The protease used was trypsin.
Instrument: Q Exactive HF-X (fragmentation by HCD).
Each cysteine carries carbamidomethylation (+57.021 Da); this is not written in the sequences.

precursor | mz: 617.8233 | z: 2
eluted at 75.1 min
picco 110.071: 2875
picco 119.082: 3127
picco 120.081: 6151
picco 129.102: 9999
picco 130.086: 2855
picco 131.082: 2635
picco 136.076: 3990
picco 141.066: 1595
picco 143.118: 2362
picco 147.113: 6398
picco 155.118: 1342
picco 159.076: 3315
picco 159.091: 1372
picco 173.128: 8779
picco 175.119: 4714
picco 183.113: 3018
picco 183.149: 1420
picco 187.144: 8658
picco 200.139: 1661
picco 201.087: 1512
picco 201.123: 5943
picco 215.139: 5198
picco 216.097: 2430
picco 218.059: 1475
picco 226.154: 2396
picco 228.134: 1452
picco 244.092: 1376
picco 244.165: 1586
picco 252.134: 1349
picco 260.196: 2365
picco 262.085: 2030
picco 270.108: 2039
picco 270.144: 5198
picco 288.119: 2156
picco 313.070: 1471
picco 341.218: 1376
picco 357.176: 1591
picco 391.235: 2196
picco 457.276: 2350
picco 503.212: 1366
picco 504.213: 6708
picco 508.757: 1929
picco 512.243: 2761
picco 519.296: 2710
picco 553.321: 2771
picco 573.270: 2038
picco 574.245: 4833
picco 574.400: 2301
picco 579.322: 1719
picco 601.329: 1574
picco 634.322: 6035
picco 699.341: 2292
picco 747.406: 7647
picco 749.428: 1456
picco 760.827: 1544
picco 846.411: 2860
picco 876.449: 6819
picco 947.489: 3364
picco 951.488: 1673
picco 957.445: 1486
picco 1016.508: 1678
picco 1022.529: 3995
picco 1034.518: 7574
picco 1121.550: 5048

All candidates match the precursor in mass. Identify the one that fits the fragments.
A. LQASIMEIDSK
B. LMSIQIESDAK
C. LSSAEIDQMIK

Option C. Matched b and y ions by option: 2 for A, 2 for B and 11 for C.

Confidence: confident, 99%
Peak labels:
y1 147.113
y2 260.196
y3 391.235
y4 519.296
y5 634.322
y6 747.406
y7 876.449
y8 947.489
y9 1034.518
y10 1121.550
b2 201.123
y1-H2O 129.102
y1-NH3 130.086
y9-H2O 1016.508
y9-H2O^2+ 508.757
b2-H2O 183.113
b3-H2O 270.144
a2 173.128
int(SAE-H2O) 270.108
int(SAE) 288.119
int(IDQ) 357.176